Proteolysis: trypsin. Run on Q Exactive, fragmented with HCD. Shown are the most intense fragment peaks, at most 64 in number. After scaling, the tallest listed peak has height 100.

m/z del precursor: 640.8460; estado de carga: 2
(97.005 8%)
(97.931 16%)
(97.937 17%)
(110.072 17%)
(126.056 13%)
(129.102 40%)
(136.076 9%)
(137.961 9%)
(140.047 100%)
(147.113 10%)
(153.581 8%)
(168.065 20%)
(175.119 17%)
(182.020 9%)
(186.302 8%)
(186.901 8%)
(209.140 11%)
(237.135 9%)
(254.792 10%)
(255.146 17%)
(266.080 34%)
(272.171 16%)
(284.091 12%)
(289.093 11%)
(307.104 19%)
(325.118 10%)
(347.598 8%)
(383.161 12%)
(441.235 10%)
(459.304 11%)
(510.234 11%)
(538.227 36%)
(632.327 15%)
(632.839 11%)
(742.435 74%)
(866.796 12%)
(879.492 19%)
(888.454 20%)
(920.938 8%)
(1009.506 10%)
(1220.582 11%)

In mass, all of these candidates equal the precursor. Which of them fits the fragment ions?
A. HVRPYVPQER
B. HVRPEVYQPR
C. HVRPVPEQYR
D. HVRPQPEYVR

Choose B, HVRPEVYQPR.

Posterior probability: 0.98
Marked peaks:
y7	888.454
y2-17	255.146
y1	175.119
imm(H)	110.072
y2	272.171
precursor-17^2	632.327
a2	209.140
b8	1009.506
b7^2	441.235
b2	237.135
imm(Y)	136.076